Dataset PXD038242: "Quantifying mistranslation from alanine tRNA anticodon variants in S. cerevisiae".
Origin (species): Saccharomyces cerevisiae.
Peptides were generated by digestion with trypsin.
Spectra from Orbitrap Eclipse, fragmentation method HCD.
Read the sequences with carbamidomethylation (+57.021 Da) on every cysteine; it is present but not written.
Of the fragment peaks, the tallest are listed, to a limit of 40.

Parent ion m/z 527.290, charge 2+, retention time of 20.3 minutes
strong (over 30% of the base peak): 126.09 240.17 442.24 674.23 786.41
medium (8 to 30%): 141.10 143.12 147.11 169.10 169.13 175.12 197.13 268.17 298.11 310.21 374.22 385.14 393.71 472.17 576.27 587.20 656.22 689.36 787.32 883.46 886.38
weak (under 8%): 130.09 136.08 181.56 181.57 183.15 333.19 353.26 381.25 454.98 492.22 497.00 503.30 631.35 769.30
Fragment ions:
* 126.09 = immonium K(ac)-NH3
* 143.12 = a1+
* 175.12 = y1+
* 240.17 = a2+
* 268.17 = b2+
* 374.22 = y3+
* 393.71 = y7++
* 442.24 = y8++
* 576.27 = y5+
* 689.36 = y6+
* 786.41 = y7+
* 883.46 = y8+
Suggested sequence: K(ac)PPLSDAQR, probability 0.99
Mods: acetylation on K1
Monoisotopic mass: 1052.5615 Da
Explained intensity: 56%
Cleavages seen: 6 of 8
From protein: Nuclear polyadenylated RNA-binding protein 3 (NAB3, P38996)
Residues: 281-289
Taxon: Saccharomyces cerevisiae
Neutral mass: 1052.565 Da